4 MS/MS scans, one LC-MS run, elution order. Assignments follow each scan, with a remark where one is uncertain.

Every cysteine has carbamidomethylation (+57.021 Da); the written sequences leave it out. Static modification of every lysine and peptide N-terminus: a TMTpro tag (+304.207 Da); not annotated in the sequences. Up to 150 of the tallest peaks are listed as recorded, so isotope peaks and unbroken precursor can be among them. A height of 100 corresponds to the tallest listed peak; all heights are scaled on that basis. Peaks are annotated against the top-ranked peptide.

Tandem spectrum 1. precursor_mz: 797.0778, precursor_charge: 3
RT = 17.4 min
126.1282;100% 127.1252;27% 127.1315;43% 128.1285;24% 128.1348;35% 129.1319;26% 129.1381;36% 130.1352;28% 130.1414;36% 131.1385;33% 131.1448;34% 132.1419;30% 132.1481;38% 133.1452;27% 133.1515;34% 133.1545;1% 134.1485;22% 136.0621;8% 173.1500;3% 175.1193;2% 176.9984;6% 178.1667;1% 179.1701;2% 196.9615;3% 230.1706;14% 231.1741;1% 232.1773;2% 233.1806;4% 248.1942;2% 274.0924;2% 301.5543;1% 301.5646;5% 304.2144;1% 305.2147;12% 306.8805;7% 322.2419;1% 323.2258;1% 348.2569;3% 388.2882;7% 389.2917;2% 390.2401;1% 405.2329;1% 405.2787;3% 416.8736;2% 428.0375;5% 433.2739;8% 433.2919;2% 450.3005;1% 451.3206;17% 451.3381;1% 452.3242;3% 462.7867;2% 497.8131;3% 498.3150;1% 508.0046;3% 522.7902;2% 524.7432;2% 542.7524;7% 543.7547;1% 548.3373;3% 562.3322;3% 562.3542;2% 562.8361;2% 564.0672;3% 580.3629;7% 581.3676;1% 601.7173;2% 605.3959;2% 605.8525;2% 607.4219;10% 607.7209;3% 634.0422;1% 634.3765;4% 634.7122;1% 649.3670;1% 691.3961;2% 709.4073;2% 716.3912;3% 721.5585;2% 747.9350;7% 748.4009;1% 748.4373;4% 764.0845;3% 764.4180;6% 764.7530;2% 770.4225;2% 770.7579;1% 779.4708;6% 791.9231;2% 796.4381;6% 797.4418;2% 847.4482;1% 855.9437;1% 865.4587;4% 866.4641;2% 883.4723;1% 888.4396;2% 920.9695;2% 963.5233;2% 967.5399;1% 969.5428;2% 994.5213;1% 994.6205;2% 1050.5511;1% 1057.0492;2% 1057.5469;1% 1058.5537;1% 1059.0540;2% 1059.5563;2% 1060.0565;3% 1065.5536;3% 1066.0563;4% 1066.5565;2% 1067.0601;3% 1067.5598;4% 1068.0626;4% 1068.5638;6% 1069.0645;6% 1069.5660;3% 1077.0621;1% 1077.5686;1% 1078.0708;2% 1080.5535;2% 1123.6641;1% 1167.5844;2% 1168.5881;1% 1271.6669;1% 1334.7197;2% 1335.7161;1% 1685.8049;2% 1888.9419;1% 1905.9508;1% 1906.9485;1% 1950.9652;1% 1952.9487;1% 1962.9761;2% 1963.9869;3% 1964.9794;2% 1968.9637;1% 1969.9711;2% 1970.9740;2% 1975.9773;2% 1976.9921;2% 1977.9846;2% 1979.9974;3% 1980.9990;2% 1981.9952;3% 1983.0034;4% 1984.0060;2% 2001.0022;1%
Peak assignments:
- y1 +K, 451.3206
- y2 +E, 580.3629
- y3 +E, 709.4073
- b1 +Q, 433.2739
- b2²⁺ +K, 433.2919
- b3 +E, 994.6205
- b3²⁺, 497.8131
- b4 +E, 1123.6641
- b4²⁺, 562.3322
- b5²⁺ +S, 605.8525
- b6²⁺ +S, 649.3670
- y2-H2O, 562.3542
- y3-H2O, 691.3961
- y5-H3PO4, 865.4587
- y7-H3PO4, 1080.5535
- y8-H3PO4, 1167.5844
- b8-NH3²⁺, 748.4009
- b10-H3PO4²⁺, 855.9437
- a1, 405.2787
- prec-H3PO4³⁺, 764.0845
- whole tag, 305.2147
- tag reporter, 126.1282
- tag reporter, 127.1252
- tag reporter, 127.1315
- tag reporter, 128.1285
- tag reporter, 128.1348
- tag reporter, 129.1319
- tag reporter, 129.1381
- tag reporter, 130.1352
- tag reporter, 130.1414
- tag reporter, 131.1385
- tag reporter, 131.1448
- tag reporter, 132.1419
- tag reporter, 132.1481
- tag reporter, 133.1452
- tag reporter, 133.1515
- tag reporter, 133.1545
- tag reporter, 134.1485
- y1 13C, 452.3242
- b3²⁺ 13C, 498.3150
- b4²⁺ 13C, 562.8361
- y2 13C, 581.3676
- prec-H3PO4³⁺ 13C, 764.4180
- prec-H3PO4³⁺ 13C2, 764.7530
- y5-H3PO4 13C, 866.4641
- y8-H3PO4 13C, 1168.5881
Shortlist:
1. QKEESSQSS(+79.97)EEK at M+1 | 60%
2. QKEESSQS(+79.97)SEEK at M+1 | 30%
Source protein: Ankyrin-2 (Ank2, Q8C8R3) | Organism: Mus musculus

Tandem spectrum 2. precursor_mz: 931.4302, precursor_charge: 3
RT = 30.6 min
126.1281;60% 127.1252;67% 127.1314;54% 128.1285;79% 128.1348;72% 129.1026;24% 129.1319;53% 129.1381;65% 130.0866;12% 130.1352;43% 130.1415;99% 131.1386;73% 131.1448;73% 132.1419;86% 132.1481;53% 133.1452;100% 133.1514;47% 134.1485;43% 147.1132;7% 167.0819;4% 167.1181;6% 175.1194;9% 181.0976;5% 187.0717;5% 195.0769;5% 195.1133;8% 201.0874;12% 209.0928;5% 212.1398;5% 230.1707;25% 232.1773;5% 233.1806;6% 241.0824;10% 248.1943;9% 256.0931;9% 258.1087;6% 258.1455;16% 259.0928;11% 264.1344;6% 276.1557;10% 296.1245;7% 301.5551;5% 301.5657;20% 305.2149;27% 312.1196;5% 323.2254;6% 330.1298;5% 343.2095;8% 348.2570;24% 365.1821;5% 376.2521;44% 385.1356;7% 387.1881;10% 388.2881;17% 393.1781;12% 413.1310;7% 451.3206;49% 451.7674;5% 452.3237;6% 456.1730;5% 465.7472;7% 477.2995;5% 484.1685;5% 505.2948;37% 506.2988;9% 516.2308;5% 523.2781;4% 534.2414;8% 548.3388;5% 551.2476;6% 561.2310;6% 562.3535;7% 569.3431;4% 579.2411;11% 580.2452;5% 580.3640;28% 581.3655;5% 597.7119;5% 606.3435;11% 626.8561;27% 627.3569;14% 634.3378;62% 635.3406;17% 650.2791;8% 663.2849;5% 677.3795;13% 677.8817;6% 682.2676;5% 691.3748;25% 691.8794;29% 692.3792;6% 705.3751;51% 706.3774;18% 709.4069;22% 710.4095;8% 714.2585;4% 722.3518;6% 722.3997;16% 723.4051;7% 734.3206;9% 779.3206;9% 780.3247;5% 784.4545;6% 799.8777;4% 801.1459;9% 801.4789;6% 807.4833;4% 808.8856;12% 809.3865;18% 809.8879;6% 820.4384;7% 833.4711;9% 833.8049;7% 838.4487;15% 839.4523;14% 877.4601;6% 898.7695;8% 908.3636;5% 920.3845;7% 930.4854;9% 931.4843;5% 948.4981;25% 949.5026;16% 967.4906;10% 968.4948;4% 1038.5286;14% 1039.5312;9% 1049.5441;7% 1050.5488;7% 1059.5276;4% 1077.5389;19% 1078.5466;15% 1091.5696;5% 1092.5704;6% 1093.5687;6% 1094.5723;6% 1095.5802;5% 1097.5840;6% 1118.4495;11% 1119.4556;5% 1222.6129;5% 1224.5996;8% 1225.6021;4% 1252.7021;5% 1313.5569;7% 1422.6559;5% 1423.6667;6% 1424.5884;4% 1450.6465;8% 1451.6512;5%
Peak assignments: none made
Shortlist: no reliable match

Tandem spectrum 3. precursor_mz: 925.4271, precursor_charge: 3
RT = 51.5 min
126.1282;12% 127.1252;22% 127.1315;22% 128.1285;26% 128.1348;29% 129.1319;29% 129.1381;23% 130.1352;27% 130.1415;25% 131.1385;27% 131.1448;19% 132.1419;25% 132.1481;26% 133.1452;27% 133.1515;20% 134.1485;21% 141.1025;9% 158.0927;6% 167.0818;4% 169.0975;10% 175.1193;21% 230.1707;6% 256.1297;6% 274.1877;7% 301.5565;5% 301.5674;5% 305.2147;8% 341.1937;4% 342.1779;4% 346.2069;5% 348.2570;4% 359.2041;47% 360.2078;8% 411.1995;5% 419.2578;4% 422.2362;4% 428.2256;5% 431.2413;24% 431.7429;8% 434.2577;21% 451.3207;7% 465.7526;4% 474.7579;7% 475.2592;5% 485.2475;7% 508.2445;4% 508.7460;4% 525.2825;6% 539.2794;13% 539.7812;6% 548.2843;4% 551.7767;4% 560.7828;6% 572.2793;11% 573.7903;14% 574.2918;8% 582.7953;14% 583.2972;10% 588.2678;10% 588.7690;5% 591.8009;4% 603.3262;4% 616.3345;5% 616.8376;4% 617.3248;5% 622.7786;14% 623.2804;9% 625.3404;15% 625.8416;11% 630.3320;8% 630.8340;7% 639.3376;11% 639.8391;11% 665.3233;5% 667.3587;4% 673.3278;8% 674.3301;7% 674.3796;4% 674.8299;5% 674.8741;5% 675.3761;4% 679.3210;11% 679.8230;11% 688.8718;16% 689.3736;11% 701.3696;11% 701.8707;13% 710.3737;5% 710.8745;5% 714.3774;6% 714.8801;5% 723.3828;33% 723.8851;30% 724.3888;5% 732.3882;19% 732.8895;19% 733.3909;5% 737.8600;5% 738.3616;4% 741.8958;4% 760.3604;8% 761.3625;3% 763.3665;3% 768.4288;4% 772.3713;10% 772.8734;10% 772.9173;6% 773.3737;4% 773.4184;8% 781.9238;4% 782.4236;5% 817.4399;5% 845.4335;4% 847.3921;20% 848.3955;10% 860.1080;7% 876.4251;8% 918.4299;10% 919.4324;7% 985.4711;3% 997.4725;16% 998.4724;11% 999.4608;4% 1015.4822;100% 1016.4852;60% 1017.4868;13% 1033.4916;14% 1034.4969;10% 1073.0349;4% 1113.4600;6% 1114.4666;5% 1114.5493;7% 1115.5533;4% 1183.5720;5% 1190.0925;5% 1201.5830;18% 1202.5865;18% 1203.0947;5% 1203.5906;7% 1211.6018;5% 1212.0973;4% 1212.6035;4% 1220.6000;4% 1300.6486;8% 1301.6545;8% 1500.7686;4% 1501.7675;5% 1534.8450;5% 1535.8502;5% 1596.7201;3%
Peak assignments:
- y1 +R, 175.1193
- y3 +PS, 359.2041
- y11, 1113.4600
- b1 +E, 434.2577
- b3²⁺ +TR, 346.2069
- b7²⁺, 588.2678
- b10²⁺ +SIV, 737.8600
- y1-NH3, 158.0927
- y3-H2O, 341.1937
- y3-NH3, 342.1779
- y4-H3PO4, 428.2256
- y5-H3PO4, 485.2475
- y6-H3PO4, 572.2793
- y7-H3PO4, 673.3278
- y8-H3PO4, 760.3604
- y9-H3PO4, 847.3921
- y10-H3PO4, 918.4299
- y11-H3PO4, 1015.4822
- y11-H3PO4²⁺, 508.2445
- y12-H3PO4, 1114.5493
- y13-H3PO4, 1201.5830
- y14-H3PO4, 1300.6486
- y16-H3PO4, 1500.7686
- b3-NH3, 674.3796
- b5-H3PO4²⁺, 431.2413
- b6-H3PO4²⁺, 474.7579
- b7-H3PO4²⁺, 539.2794
- b8-H3PO4²⁺, 582.7953
- b8-H2O²⁺, 622.7786
- b9-H3PO4²⁺, 639.3376
- b9-H2O²⁺, 679.3210
- b10-H3PO4²⁺, 688.8718
- b11-H3PO4²⁺, 732.3882
- b11-H2O²⁺, 772.3713
- b12-H3PO4²⁺, 781.9238
- int. PA-CO, 141.1025
- int. PA, 169.0975
- int. PAS, 256.1297
- whole tag, 305.2147
- tag reporter, 126.1282
- tag reporter, 127.1252
- tag reporter, 127.1315
- tag reporter, 128.1285
- tag reporter, 128.1348
- tag reporter, 129.1319
- tag reporter, 129.1381
- tag reporter, 130.1352
- tag reporter, 130.1415
- tag reporter, 131.1385
- tag reporter, 131.1448
- tag reporter, 132.1419
- tag reporter, 132.1481
- tag reporter, 133.1452
- tag reporter, 133.1515
- tag reporter, 134.1485
- y3 13C, 360.2078
- b5-H3PO4²⁺ 13C, 431.7429
- b6-H3PO4²⁺ 13C, 475.2592
- y11-H3PO4²⁺ 13C, 508.7460
- b7-H3PO4²⁺ 13C, 539.7812
- b8-H3PO4²⁺ 13C, 583.2972
- b7²⁺ 13C, 588.7690
- b8-H2O²⁺ 13C, 623.2804
- b9-H3PO4²⁺ 13C, 639.8391
- y7-H3PO4 13C, 674.3301
- b9-H2O²⁺ 13C, 679.8230
- b10-H3PO4²⁺ 13C, 689.3736
- b11-H3PO4²⁺ 13C, 732.8895
- b11-H3PO4²⁺ 13C2, 733.3909
- b10²⁺ 13C, 738.3616
- y8-H3PO4 13C, 761.3625
- b11-H2O²⁺ 13C, 772.8734
- b11-H2O²⁺ 13C2, 773.3737
- b12-H3PO4²⁺ 13C, 782.4236
- y9-H3PO4 13C, 848.3955
- y10-H3PO4 13C, 919.4324
- y11-H3PO4 13C, 1016.4852
- y11-H3PO4 13C2, 1017.4868
- y11 13C, 1114.4666
- y12-H3PO4 13C, 1115.5533
- y13-H3PO4 13C, 1202.5865
- y13-H3PO4 13C2, 1203.5906
- y14-H3PO4 13C, 1301.6545
- y16-H3PO4 13C, 1501.7675
Shortlist:
1. ETRTS(+79.97)SESIVSVPASSTSGS(+79.97)PSR at M+1 | 65%
2. ETRT(+79.97)SSESIVSVPASSTSGS(+79.97)PSR at M+1 | 25%
3. ETRTSS(+79.97)ESIVSVPASSTSGS(+79.97)PSR at M+1 | 5%
Source protein: Actin-binding LIM protein 2 (Ablim2, Q8BL65) | Organism: Mus musculus

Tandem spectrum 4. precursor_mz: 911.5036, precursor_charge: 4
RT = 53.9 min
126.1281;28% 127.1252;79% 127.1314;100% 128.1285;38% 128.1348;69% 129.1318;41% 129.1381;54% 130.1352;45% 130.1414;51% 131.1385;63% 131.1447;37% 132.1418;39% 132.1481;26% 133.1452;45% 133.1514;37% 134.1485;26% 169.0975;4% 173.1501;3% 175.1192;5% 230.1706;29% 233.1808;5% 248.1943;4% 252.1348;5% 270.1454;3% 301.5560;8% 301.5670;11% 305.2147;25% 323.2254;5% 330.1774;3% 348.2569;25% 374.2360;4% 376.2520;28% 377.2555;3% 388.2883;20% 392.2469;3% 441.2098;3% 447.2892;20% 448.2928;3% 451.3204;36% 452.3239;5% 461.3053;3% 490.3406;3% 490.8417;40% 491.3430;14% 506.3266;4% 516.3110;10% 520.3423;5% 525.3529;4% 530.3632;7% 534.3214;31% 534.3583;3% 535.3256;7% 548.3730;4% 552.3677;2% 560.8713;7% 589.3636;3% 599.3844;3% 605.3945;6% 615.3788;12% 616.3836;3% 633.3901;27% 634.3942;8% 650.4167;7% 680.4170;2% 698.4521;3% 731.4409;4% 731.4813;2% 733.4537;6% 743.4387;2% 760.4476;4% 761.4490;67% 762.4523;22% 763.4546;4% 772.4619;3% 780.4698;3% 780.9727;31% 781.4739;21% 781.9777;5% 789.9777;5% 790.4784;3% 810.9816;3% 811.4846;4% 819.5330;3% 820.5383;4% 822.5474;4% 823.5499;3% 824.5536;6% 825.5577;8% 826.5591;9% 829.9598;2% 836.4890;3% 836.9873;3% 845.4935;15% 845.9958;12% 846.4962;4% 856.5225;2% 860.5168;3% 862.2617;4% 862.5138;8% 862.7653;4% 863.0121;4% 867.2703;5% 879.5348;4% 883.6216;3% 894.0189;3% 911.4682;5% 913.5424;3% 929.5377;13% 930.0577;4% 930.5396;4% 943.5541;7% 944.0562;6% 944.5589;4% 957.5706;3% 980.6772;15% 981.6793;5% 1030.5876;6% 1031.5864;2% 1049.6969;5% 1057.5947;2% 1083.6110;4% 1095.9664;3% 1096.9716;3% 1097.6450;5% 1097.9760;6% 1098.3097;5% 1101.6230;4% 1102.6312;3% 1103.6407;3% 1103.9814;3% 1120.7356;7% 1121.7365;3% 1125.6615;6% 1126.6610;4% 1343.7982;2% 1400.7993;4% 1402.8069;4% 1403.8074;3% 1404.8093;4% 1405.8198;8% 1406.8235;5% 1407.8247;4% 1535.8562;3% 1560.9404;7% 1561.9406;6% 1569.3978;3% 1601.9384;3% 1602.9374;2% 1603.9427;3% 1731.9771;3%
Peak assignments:
- y1 +K, 451.3204
- y2 +K, 883.6216
- y3 +P, 980.6772
- y3²⁺, 490.8417
- y9²⁺, 829.9598
- b1 +A, 376.2520
- b2 +A, 447.2892
- b3 +S, 534.3214
- b4 +V, 633.3901
- b5 +Q, 761.4490
- b7 +PA, 929.5377
- b8 +T, 1030.5876
- b9 +A, 1101.6230
- b11²⁺ +SK, 810.9816
- y4-H3PO4, 1049.6969
- y4-H3PO4²⁺, 525.3529
- y5-H3PO4, 1120.7356
- y5-H3PO4²⁺, 560.8713
- y9-H3PO4, 1560.9404
- y9-H3PO4²⁺, 780.9727
- b3-H2O, 516.3110
- b4-H2O, 615.3788
- b5-H2O, 743.4387
- b9-H2O, 1083.6110
- b12-H3PO4²⁺, 845.4935
- b13-H3PO4²⁺, 894.0189
- b14-H3PO4²⁺, 943.5541
- a1, 348.2569
- a3, 506.3266
- a4, 605.3945
- a5, 733.4537
- int. PA, 169.0975
- int. PAT-H2O, 252.1348
- int. PAT, 270.1454
- int. PSQQ, 441.2098
- int. SK, 520.3423
- int. PK, 530.3632
- int. PATASK, 860.5168
- whole tag, 305.2147
- tag reporter, 126.1281
- tag reporter, 127.1252
- tag reporter, 127.1314
- tag reporter, 128.1285
- tag reporter, 128.1348
- tag reporter, 129.1318
- tag reporter, 129.1381
- tag reporter, 130.1352
- tag reporter, 130.1414
- tag reporter, 131.1385
- tag reporter, 131.1447
- tag reporter, 132.1418
- tag reporter, 132.1481
- tag reporter, 133.1452
- tag reporter, 133.1514
- tag reporter, 134.1485
- b1 13C, 377.2555
- b2 13C, 448.2928
- y1 13C, 452.3239
- y3²⁺ 13C, 491.3430
- b3 13C, 535.3256
- b4-H2O 13C, 616.3836
- b4 13C, 634.3942
- b5 13C, 762.4523
- b5 13C2, 763.4546
- y9-H3PO4²⁺ 13C, 781.4739
- y9-H3PO4²⁺ 13C2, 781.9777
- b11²⁺ 13C, 811.4846
- b12-H3PO4²⁺ 13C, 845.9958
- b12-H3PO4²⁺ 13C2, 846.4962
- b7 13C, 930.5396
- b14-H3PO4²⁺ 13C, 944.0562
- b14-H3PO4²⁺ 13C2, 944.5589
- y3 13C, 981.6793
- b8 13C, 1031.5864
- b9 13C, 1102.6312
- b9 13C2, 1103.6407
- y5-H3PO4 13C, 1121.7365
- y9-H3PO4 13C, 1561.9406
Shortlist:
1. AASVQPATASKS(+79.97)PVPSQQAS(+79.97)PKK at M+1 | 95%
Theoretical neutral mass: 3640.9737 Da | Source protein: Protein piccolo (Pclo, Q9QYX7) | Organism: Mus musculus

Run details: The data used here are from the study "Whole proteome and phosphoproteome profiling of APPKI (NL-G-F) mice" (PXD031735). Material from Mus musculus was analysed. Sample details: material: brain. Proteins were proteolysed with trypsin. Data were collected with HCD fragmentation on Q Exactive HF.